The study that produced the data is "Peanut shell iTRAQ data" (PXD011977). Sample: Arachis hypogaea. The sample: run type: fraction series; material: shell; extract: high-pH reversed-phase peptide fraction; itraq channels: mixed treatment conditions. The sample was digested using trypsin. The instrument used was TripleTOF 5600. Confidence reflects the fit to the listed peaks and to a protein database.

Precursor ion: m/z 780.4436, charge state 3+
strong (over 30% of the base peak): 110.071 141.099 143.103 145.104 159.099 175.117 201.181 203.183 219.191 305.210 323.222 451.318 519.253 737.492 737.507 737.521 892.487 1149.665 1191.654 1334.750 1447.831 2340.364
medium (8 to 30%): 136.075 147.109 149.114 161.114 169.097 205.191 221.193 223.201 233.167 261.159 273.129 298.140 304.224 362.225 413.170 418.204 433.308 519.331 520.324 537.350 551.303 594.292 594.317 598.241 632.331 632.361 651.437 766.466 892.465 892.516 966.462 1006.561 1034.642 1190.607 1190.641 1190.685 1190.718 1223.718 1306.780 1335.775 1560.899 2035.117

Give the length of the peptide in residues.
Length: 16 residues.

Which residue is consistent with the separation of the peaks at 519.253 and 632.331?
Difference 113.078, in line with leucine or isoleucine (L/I) (residue mass 113.084).

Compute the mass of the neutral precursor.
Computed: 2338.309 Da. Method: (m/z − 1.00728) × 3.

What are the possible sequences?
(+304.21)-K(+304.21)PAEDGQLIFLTAGDR
ID confidence: 99%

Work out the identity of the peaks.
175.117 y1 | 298.140 int PAE | 305.210 intact tag | 418.204 y4 | 519.253 y5 | 598.241 int PAEDGQ | 632.331 y6 | 737.507 b1 | 892.487 y8 | 1034.642 b4 | 1149.665 b5 | 1190.641 y11 | 1334.750 b7 | 1447.831 b8 | 1560.899 b9

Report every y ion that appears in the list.
y1, y4, y5, y6, y8 and y11.